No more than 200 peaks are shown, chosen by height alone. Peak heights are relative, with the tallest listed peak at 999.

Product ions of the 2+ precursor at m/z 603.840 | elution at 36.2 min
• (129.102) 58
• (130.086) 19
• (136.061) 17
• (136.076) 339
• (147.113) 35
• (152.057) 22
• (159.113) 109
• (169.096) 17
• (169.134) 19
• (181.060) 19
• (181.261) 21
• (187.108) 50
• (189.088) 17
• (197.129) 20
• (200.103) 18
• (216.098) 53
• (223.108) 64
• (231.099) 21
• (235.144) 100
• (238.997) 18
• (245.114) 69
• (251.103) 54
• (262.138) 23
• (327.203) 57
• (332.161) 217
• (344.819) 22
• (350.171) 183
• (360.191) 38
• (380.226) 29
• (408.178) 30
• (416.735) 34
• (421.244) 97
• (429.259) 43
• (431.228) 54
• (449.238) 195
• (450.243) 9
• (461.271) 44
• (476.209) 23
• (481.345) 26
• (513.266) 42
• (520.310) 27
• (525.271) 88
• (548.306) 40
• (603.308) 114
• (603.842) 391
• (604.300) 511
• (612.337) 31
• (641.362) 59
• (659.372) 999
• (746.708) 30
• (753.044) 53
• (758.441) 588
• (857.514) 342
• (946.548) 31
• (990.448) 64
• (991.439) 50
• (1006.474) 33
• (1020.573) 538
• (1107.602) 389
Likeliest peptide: VSYVVPTKADK (confidence 0.99)
Modifications: none; Share of listed intensity explained: 77%; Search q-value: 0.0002; Species: Homo sapiens; Measured neutral mass: 1205.665 Da
Peak annotations: y1-H2O = 129.102, y1-NH3 = 130.086, imm. Y = 136.076, y1 = 147.113, a2 = 159.113, b2-H2O = 169.096, internal VP-CO = 169.134, b2 = 187.108, internal VP = 197.129, internal SY-CO = 223.108, y2-NH3 = 245.114, internal SY = 251.103, y2 = 262.138, internal PTK = 327.203, b3-H2O = 332.161, b3 = 350.171, a4 = 421.244, y8++ = 429.259, b4-H2O = 431.228, b4 = 449.238, b4 13C = 450.243, y4 = 461.271, internal PTKAD = 513.266, a5 = 520.310, b5 = 548.306, parent++ = 603.842, y6-H2O = 641.362, y6 = 659.372, y7 = 758.441, y8 = 857.514, y9 = 1020.573, y10 = 1107.602

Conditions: organism=Homo sapiens. Conditions of this sample: material: primary tumor tissue (colon); clinical group: gastrointestinal stromal tumor; extract: HLA class I peptides (W6/32 immunoprecipitation). There was no protease digestion in this experiment. Mass spectrometer used: Orbitrap Ascend.